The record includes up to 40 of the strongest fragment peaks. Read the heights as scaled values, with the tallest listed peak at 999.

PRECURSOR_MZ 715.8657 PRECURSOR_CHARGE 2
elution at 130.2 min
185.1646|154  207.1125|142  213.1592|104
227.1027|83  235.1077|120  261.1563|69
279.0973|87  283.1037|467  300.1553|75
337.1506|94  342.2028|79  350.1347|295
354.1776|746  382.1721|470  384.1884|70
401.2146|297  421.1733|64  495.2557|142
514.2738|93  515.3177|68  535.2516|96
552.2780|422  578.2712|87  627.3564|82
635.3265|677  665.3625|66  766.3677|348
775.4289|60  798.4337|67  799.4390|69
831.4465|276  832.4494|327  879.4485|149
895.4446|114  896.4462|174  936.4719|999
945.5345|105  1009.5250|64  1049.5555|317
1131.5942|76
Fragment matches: VL-28 internal = 185.1646, VL internal = 213.1592, PE internal = 227.1027, b(3) = 283.1037, a(4) = 354.1776, b(4) = 382.1721, y(3)-17 = 384.1884, y(3) = 401.2146, b(5) = 495.2557, b(6)-17 = 535.2516, b(6) = 552.2780, y(5) = 635.3265, b(7) = 665.3625, y(6) = 766.3677, y(7) = 879.4485, y(8) = 936.4719, y(9) = 1049.5555, y(10)-17 = 1131.5942
Best hit: (-17.03)-QGNVLGLMPHPER
Chance of being right: 99%
PTMs: cyclisation to pyroglutamate on the N-terminus | Bonds covered: 7 of 12 | Source protein: Phosphoribosylformylglycinamidine synthase subunit PurQ (purQ, Q8KCS5) | Species: Chlorobaculum tepidum
Further peaks fit a co-eluting peptide: AYDALGFLGM(+15.99)AQR/2 at m/z 714.85, with b(2) = 235.1077, b(3) = 350.1347, b(4) = 421.1733, y(5) = 578.2712, y(8) = 895.4446

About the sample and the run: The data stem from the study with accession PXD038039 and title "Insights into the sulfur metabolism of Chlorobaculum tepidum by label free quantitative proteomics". The biological material was derived from Chlorobaculum tepidum TLS. The sample: material: whole cell lysate; time: 40 hours post incubation. Proteolysis was carried out with trypsin. Fragmentation type: HCD.